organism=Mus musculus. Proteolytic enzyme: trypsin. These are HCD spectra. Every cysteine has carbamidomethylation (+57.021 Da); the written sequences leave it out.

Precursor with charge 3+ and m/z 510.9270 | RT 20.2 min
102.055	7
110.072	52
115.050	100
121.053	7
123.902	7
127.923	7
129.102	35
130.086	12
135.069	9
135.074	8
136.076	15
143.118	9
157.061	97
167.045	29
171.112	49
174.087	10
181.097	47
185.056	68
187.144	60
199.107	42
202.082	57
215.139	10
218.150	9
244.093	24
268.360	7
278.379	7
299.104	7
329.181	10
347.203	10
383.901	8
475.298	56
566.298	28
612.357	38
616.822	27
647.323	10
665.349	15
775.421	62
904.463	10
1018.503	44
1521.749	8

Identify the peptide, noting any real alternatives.
SNPTLNEYHTRAK
Confidence: firm, 99%
Alternatives: -

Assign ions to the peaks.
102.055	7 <imm(E)>
110.072	52 <imm(H)>
115.050	100 <?>
121.053	7 <?>
123.902	7 <?>
127.923	7 <?>
129.102	35 <y1-H2O>
130.086	12 <y1-NH3>
135.069	9 <?>
135.074	8 <?>
136.076	15 <imm(Y)>
143.118	9 <?>
157.061	97 <?>
167.045	29 <?>
171.112	49 <internal PT-CO>
174.087	10 <a2>
181.097	47 <internal PT-H2O>
185.056	68 <b2-NH3>
187.144	60 <internal TL-CO>
199.107	42 <internal PT>
202.082	57 <b2>
215.139	10 <internal TL>
218.150	9 <y2>
244.093	24 <internal NE>
268.360	7 <?>
278.379	7 <?>
299.104	7 <?>
329.181	10 <internal TLN>
347.203	10 <?>
383.901	8 <?>
475.298	56 <y4>
566.298	28 <y9^2>
612.357	38 <y5>
616.822	27 <y10^2>
647.323	10 <?>
665.349	15 <y11^2>
775.421	62 <y6>
904.463	10 <y7>
1018.503	44 <y8>
1521.749	8 <?>

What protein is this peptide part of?
Apolipoprotein A-I (Apoa1, Q00623), residues 206 to 218.

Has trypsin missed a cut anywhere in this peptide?
Uncut after R11; total 1.